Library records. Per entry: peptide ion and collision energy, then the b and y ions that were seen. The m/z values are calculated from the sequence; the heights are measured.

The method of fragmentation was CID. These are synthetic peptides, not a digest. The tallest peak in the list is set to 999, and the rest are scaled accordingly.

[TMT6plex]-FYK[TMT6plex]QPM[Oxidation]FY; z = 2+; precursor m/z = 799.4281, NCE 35
329.150 / 30 (y2)
377.239 / 130 (b1)
476.185 / 20 (y3)
513.313 / 569 (b4 2+)
540.302 / 140 (b2)
561.839 / 130 (b5 2+)
573.238 / 270 (y4)
635.357 / 360 (b6 2+)
701.296 / 50 (y5)
708.891 / 999 (b7 2+)
897.560 / 240 (b3)
1025.618 / 749 (b4)
1058.554 / 90 (y6)
1221.618 / 110 (y7)

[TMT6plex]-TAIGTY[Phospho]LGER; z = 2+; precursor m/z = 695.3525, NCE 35
304.162 / 70 (y2)
331.218 / 220 (b1)
359.152 / 10 (y5 2+)
361.183 / 80 (y3)
402.255 / 529 (b2)
474.267 / 90 (y4)
515.339 / 619 (b3)
530.247 / 30 (y9 2+)
572.361 / 120 (b4)
673.408 / 569 (b5)
717.297 / 50 (y5)
818.344 / 140 (y6)
875.366 / 999 (y7)
916.438 / 140 (b6)
988.450 / 400 (y8)
1029.522 / 170 (b7)
1059.487 / 300 (y9)
1086.543 / 120 (b8)
1215.586 / 340 (b9)

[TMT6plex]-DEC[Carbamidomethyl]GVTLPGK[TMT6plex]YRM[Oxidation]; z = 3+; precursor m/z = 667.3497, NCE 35
345.197 / 250 (b1)
498.779 / 250 (y6 2+)
691.292 / 250 (b4)
763.905 / 250 (y11 2+)
790.360 / 250 (b5)
828.426 / 250 (y12 2+)
891.408 / 999 (b6)
996.550 / 250 (y6)
1004.492 / 250 (b7)

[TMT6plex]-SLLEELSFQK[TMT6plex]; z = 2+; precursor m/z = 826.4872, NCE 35
317.202 / 300 (b1)
376.276 / 360 (y1)
430.286 / 480 (b2)
504.334 / 300 (y2)
543.370 / 529 (b3)
651.403 / 490 (y3)
672.413 / 729 (b4)
738.435 / 969 (y4)
801.456 / 999 (b5)
851.519 / 639 (y5)
914.540 / 649 (b6)
980.561 / 659 (y6)
1001.572 / 350 (b7)
1109.604 / 599 (y7)
1148.640 / 70 (b8)
1222.688 / 410 (y8)
1276.699 / 220 (b9)
1335.772 / 190 (y9)

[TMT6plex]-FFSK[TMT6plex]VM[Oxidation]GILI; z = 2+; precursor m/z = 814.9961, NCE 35
377.239 / 40 (b1)
415.292 / 10 (y4)
524.307 / 40 (b2)
534.336 / 120 (b5 2+)
553.346 / 20 (y8 2+)
607.854 / 120 (b6 2+)
611.339 / 20 (b3)
626.880 / 20 (y9 2+)
636.365 / 190 (b7 2+)
661.395 / 589 (y6)
692.907 / 999 (b8 2+)
749.449 / 819 (b9 2+)
968.597 / 30 (b4)
1018.653 / 20 (y7)
1067.665 / 60 (b5)
1105.685 / 30 (y8)
1214.701 / 10 (b6)
1252.754 / 40 (y9)

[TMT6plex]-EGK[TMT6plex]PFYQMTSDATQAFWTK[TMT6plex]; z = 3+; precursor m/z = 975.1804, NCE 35
359.213 / 42 (b1)
376.276 / 260 (y1)
387.250 / 21 (b3 2+)
416.234 / 10 (b2)
435.776 / 10 (b4 2+)
477.323 / 208 (y2)
505.287 / 62 (y6 2+)
509.310 / 83 (b5 2+)
590.842 / 114 (b6 2+)
654.871 / 260 (b7 2+)
663.403 / 354 (y3)
720.391 / 156 (b8 2+)
742.883 / 21 (y11 2+)
770.915 / 177 (b9 2+)
773.492 / 156 (b3)
810.471 / 666 (y4)
814.431 / 104 (b10 2+)
870.545 / 31 (b4)
872.432 / 999 (y13 2+)
881.508 / 385 (y5)
907.463 / 437 (b12 2+)
953.964 / 83 (y14 2+)
957.987 / 281 (b13 2+)
1009.567 / 229 (y6)
1017.613 / 52 (b5)
1022.017 / 489 (b14 2+)
1027.498 / 10 (y15 2+)
1057.535 / 624 (b15 2+)
1076.025 / 31 (y16 2+)
1110.615 / 312 (y7)
1131.069 / 468 (b16 2+)
1180.677 / 52 (b6)
1181.652 / 260 (y8)
1224.109 / 104 (b17 2+)
1254.654 / 10 (y17 2+)
1274.633 / 83 (b18 2+)
1283.164 / 52 (y18 2+)
1296.679 / 83 (y9)
1308.735 / 42 (b7)
1383.711 / 239 (y10)
1439.776 / 21 (b8)
1484.758 / 42 (y11)
1540.823 / 21 (b9)
1615.799 / 10 (y12)
1742.882 / 21 (b11)
1743.857 / 31 (y13)
1813.919 / 10 (b12)

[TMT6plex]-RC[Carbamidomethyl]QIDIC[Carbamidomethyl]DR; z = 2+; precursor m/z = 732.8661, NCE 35
386.271 / 40 (b1)
450.177 / 10 (y3)
451.739 / 90 (b5 2+)
460.219 / 80 (y7 2+)
546.302 / 70 (b2)
563.261 / 989 (y4)
588.297 / 50 (b7 2+)
645.810 / 300 (b8 2+)
674.361 / 60 (b3)
678.288 / 170 (y5)
787.445 / 20 (b4)
791.372 / 20 (y6)
902.472 / 999 (b5)
919.430 / 20 (y7)
1015.556 / 30 (b6)
1079.461 / 50 (y8)
1290.613 / 629 (b8)

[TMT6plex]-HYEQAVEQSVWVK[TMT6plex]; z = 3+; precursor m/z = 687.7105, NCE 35
331.215 / 30 (y3 2+)
376.276 / 519 (y1)
380.750 / 10 (y4 2+)
394.200 / 70 (b4 2+)
429.719 / 140 (b5 2+)
475.344 / 400 (y2)
479.253 / 80 (b6 2+)
530.292 / 20 (b2)
543.775 / 250 (b7 2+)
552.816 / 60 (y7 2+)
607.804 / 210 (b8 2+)
637.869 / 30 (y9 2+)
651.320 / 400 (b9 2+)
659.335 / 50 (b3)
661.423 / 999 (y3)
700.854 / 160 (b10 2+)
701.898 / 30 (y10 2+)
760.492 / 110 (y4)
787.394 / 30 (b4)
793.894 / 769 (b11 2+)
843.428 / 689 (b12 2+)
847.524 / 90 (y5)
858.431 / 80 (b5)
957.499 / 160 (b6)
975.582 / 20 (y6)
1086.542 / 60 (b7)
1400.701 / 10 (b10)

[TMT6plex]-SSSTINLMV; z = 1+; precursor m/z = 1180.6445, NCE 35
404.234 / 30 (b2)
491.266 / 50 (b3)
592.314 / 170 (b4)
705.398 / 290 (b5)
819.441 / 579 (b6)
932.525 / 999 (b7)
1063.566 / 859 (b8)

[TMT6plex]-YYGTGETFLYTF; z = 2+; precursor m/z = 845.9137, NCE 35
267.134 / 207 (y2)
393.234 / 69 (b1)
430.197 / 276 (y3)
543.281 / 172 (y4)
556.297 / 69 (b2)
613.318 / 34 (b3)
690.350 / 207 (y5)
714.366 / 207 (b4)
771.387 / 448 (b5)
791.397 / 172 (y6)
900.430 / 172 (b6)
977.461 / 34 (y8)
1001.478 / 172 (b7)
1135.531 / 34 (y10)
1148.546 / 517 (b8)
1261.630 / 999 (b9)
1298.594 / 69 (y11)
1424.694 / 758 (b10)

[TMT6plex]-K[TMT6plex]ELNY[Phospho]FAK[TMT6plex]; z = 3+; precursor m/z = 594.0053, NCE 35
294.218 / 150 (b1 2+)
358.739 / 999 (b2 2+)
376.276 / 569 (y1)
415.281 / 659 (b3 2+)
419.209 / 30 (y4 2+)
447.313 / 300 (y2)
472.302 / 829 (b4 2+)
476.231 / 10 (y5 2+)
532.773 / 60 (y6 2+)
594.381 / 20 (y3)
667.352 / 230 (b6 2+)
702.870 / 400 (b7 2+)
716.471 / 130 (b2)
829.555 / 40 (b3)
837.411 / 230 (y4)
943.598 / 20 (b4)
951.454 / 350 (y5)
1064.538 / 140 (y6)
1193.581 / 20 (y7)

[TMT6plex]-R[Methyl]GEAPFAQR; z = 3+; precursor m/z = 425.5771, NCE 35
175.119 / 160 (y1)
200.647 / 30 (b1 2+)
229.158 / 30 (b2 2+)
261.145 / 40 (y4 2+)
293.679 / 480 (b3 2+)
303.178 / 80 (y2)
309.672 / 260 (y5 2+)
329.198 / 180 (b4 2+)
345.190 / 100 (y6 2+)
374.215 / 140 (y3)
377.724 / 190 (b5 2+)
400.287 / 130 (b1)
409.711 / 999 (y7 2+)
438.222 / 50 (y8 2+)
451.258 / 270 (b6 2+)
457.308 / 30 (b2)
486.777 / 250 (b7 2+)
521.283 / 200 (y4)
550.806 / 410 (b8 2+)
586.351 / 30 (b3)
618.336 / 280 (y5)
657.388 / 60 (b4)
689.373 / 110 (y6)
754.441 / 20 (b5)
818.416 / 30 (y7)
901.509 / 10 (b6)
972.546 / 30 (b7)